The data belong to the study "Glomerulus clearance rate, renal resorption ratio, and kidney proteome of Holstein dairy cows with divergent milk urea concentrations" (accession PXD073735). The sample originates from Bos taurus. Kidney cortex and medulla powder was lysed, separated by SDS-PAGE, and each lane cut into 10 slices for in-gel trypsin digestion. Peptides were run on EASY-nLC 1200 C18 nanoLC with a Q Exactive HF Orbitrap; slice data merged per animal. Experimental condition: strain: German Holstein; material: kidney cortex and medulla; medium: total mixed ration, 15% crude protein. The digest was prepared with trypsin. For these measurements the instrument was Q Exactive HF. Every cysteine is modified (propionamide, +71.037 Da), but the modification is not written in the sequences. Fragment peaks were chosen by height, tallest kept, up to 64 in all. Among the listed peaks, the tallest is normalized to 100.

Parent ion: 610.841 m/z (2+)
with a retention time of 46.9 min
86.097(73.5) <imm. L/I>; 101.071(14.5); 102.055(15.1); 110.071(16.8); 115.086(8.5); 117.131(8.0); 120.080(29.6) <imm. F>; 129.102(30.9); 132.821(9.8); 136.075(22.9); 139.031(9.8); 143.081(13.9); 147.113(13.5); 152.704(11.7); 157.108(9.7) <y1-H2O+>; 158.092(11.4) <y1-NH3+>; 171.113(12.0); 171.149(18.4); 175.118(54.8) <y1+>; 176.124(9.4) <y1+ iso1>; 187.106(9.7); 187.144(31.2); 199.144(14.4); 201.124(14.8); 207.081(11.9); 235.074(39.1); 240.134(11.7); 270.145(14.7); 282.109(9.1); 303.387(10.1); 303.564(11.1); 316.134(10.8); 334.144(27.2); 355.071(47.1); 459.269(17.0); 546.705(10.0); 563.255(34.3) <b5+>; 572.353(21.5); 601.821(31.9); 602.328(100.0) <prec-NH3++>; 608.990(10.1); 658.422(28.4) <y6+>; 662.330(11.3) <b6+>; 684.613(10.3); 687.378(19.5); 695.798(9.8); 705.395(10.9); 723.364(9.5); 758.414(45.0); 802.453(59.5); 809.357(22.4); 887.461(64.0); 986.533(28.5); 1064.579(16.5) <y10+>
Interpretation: RFSGDVVLTAR, 0.90
Mods: none
Molecular formula: C53H89N17O16
Calculated monoisotopic mass: 1219.6673 Da
Share of listed intensity explained: 31%
Bond coverage: 4 of 10
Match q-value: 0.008
Observed mass: 1219.667 Da
Probable second peptide in the scan: M(+15.99)SVEADINGLR/2 at m/z 610.80, with b2+ 235.07, b3+ 334.14, y4+ 459.27, y5+ 572.35, y6+ 687.38, y7+ 758.41, y8+ 887.46